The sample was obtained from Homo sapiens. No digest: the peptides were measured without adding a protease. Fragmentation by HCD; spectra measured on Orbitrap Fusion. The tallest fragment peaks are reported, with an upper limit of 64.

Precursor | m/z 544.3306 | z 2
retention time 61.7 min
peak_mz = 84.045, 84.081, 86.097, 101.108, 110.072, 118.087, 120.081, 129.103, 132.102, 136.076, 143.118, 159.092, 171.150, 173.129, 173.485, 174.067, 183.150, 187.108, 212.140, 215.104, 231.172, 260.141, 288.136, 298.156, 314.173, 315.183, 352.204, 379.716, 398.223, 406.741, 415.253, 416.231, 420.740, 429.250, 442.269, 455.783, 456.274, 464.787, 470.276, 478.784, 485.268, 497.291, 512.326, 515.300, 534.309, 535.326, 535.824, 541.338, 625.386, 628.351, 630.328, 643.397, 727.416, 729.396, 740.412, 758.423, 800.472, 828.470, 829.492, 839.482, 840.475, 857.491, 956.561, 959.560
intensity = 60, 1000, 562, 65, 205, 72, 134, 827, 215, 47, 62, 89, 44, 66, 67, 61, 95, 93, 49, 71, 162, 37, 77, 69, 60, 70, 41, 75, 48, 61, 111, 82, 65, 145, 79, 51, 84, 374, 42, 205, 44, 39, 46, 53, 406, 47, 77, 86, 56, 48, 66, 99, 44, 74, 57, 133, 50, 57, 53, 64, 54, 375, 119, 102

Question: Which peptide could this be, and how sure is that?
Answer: KTWKVDVVL, almost certain

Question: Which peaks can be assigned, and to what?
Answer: 84.08 = immonium K-NH3 | 86.10 = immonium L/I | 101.11 = a1 | 132.10 = y1 | 159.09 = immonium W | 212.14 = b2-H2O | 231.17 = y2 | 314.17 = int VDV | 379.72 = b6 2+ | 398.22 = b3-H2O | 416.23 = b3 | 420.74 = b7-NH3 2+ | 429.25 = b7 2+ | 442.27 = int KVDV | 478.78 = b8 2+ | 515.30 = int TWKV | 535.33 = prec-H2O 2+ | 535.82 = prec-NH3 2+ | 625.39 = b5-H2O | 643.40 = b5 | 740.41 = b6-H2O | 758.42 = b6 | 829.49 = a7 | 839.48 = b7-H2O | 857.49 = b7 | 956.56 = b8 | 959.56 = y8

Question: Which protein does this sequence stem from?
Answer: pre-rRNA 2'-O-ribose RNA methyltransferase FTSJ3 (FTSJ3, Q8IY81), residues 107 to 115.

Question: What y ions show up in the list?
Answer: y1, y2 and y8.

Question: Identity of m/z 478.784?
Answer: The ion b8 2+ accounts for m/z 478.784: the first 8 residues (KTWKVDVV), charge 2+.

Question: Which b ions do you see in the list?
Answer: b3, b5, b6, b7 and b8.